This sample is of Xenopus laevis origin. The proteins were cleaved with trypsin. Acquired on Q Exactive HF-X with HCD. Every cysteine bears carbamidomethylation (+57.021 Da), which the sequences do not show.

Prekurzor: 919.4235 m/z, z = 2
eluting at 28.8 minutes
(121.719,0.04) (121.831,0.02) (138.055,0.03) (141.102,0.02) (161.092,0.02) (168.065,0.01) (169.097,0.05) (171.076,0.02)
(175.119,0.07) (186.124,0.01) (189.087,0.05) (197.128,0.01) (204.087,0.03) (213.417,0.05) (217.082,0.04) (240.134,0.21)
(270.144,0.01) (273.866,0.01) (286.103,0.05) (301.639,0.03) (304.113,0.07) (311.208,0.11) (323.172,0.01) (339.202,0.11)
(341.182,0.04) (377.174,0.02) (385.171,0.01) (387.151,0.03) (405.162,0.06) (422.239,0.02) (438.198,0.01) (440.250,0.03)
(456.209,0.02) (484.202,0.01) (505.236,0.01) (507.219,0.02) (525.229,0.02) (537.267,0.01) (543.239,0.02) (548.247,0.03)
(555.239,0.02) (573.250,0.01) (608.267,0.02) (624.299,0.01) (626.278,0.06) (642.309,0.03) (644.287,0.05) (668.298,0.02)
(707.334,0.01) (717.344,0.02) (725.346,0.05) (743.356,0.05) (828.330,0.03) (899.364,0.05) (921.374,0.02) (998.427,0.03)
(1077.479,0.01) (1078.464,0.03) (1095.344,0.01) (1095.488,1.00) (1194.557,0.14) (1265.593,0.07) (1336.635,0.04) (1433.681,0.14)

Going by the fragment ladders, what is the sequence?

The neutral mass is 1836.832 Da for the 2+ precursor at m/z 919.4235.

From a start of water plus a proton (19.018), the y ions read from the C-terminal end:
y1 175.119: +156.101 = R
y3 377.174: +202.055 = a gap, perhaps D + S
y4 505.236: +128.062 = Q
y5 668.298: +163.062 = Y
y6 828.330: +160.032 = C(+57.02)
y7 899.364: +71.034 = A
y8 998.427: +99.063 = V
y9 1095.488: +97.061 = P
y10 1194.557: +99.069 = V
y11 1265.593: +71.036 = A
y12 1336.635: +71.042 = A
y13 1433.681: +97.046 = P
Interval from the last y ion to the full peptide (MH+): 404.16 = a gap of unknown composition

Reading the b ions from the N-terminus, with a proton (1.007) as the start:
b2 189.087: +188.080 = a gap, perhaps G + M, or S + T
b3 304.113: +115.026 = D
b4 405.162: +101.049 = T
b6 573.250: +168.088 = a gap, perhaps A + P
b7 644.287: +71.037 = A
b8 743.356: +99.069 = V

From these steps alone: {188.080}DTPAAVPVACYQ{202.055}R.

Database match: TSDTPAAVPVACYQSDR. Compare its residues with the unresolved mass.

188.080 = TS (calculated 188.080)
202.055 = SD (calculated 202.059)
Its calculated mass is 1836.831 Da, and the precursor gives 1836.832.

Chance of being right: 99%
Fragment ions:
141.10 → int PA-CO
161.09 → a2
169.10 → int PA
171.08 → b2-H2O
175.12 → y1
189.09 → b2
197.13 → int VP
217.08 → int DT
240.13 → int PAA
270.14 → int TPA
286.10 → b3-H2O
304.11 → b3
339.20 → int PAAV
341.18 → int TPAA
377.17 → y3
385.17 → int DTPA
387.15 → b4-H2O
405.16 → b4
484.20 → b5-H2O
505.24 → y4
548.25 → y9²⁺
555.24 → b6-H2O
573.25 → b6
624.30 → y11-H2O²⁺
626.28 → b7-H2O
644.29 → b7
668.30 → y5
717.34 → y13²⁺
725.35 → b8-H2O
743.36 → b8
828.33 → y6
899.36 → y7
998.43 → y8
1077.48 → y9-H2O
1078.46 → y9-NH3
1095.49 → y9
1194.56 → y10
1265.59 → y11
1336.64 → y12
1433.68 → y13